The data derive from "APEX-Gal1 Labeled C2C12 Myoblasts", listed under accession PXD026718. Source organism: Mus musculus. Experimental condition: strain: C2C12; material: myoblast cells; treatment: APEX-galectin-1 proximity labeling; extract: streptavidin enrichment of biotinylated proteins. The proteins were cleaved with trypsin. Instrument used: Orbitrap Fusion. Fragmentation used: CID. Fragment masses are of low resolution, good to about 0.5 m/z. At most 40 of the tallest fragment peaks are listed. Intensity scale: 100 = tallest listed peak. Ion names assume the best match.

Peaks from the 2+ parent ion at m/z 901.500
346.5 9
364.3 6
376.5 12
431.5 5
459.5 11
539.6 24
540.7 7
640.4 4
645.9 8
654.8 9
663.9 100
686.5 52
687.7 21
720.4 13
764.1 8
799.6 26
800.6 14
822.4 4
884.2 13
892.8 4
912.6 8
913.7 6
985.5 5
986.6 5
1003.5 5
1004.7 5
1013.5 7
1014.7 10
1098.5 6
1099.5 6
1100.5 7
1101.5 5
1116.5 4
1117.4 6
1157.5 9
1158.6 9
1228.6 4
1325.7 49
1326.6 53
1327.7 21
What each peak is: 376.5 y1 | 539.6 y2 | 686.5 y3 | 799.6 y4 | 912.6 y5 | 1013.5 y6 | 1157.5 y8 | 1228.6 y9 | 1325.7 y10 | 663.9 y10++ | 720.4 y11++ | 364.3 b3 | 1003.5 b10 | 1116.5 b11 | 459.5 b4-H2O | 985.5 b10-H2O | 1098.5 b11-H2O | 892.8 precursor-H2O++ | 540.7 y2 isotope | 687.7 y3 isotope | 800.6 y4 isotope | 913.7 y5 isotope | 1158.6 y8 isotope
Candidate sequences:
1. FESLPAGSTLIFYK(tmt) (near certain)
Elemental formula: C84[13C]4H133N16[15N]O23
Monoisotopic mass: 1800.9865 Da
Intensity explained: 69%
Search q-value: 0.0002
Observed mass: 1800.985 Da
Order taken from the database: F1-S3, G7-S8